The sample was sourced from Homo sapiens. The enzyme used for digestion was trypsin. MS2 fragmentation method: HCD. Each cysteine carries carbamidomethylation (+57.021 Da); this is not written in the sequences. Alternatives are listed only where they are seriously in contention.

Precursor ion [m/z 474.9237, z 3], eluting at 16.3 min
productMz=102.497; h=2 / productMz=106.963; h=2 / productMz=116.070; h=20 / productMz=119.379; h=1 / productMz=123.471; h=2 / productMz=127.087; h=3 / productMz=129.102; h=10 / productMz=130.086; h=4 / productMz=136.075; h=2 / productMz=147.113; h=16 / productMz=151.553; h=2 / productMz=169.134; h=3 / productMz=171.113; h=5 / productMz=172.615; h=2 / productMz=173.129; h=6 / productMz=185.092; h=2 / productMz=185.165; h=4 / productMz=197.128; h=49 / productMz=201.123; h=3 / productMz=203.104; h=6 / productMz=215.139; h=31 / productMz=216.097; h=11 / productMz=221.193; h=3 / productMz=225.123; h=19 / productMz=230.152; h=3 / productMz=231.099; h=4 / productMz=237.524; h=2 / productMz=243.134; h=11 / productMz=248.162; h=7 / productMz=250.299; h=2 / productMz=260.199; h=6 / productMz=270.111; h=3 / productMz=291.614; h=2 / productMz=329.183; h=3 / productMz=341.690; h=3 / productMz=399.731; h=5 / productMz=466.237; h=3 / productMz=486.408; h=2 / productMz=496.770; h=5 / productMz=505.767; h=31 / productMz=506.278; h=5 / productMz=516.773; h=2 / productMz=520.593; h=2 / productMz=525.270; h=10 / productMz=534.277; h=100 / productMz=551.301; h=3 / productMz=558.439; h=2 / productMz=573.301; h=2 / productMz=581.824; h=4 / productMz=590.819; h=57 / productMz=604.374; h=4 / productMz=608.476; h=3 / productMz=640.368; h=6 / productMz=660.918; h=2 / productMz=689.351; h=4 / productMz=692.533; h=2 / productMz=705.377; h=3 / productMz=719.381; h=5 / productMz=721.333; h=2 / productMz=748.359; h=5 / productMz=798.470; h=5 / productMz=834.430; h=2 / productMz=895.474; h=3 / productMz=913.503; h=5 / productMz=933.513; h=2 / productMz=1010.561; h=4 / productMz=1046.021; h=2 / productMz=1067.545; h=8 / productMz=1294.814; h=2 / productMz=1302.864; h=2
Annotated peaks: 534.277 -> y10^2+; 590.819 -> y11^2+; 215.139 -> a2; 505.767 -> y9^2+; 116.070 -> a1; 225.123 -> b2-18; 147.113 -> y1; 243.134 -> b2; 525.270 -> y10-18^2+; 129.102 -> y1-18; 1067.545 -> y10; 248.162 -> y2; 173.129 -> int(VT-28); 171.113 -> int(IG); 399.731 -> y7^2+; 130.086 -> y1-17; 270.111 -> int(GPD); 201.123 -> int(VT); 230.152 -> y2-18
Putative peptide: [Acetyl]-TVIGPDGHKEVTK, 99%
Calculated monoisotopic mass: 1421.7514 Da
Precursor error: -1.5 ppm
Matched intensity: 63%
Backbone bonds with an ion: 6 of 12
Order not fixed by the main ion series: T1-V2, P5-D6, G7-V11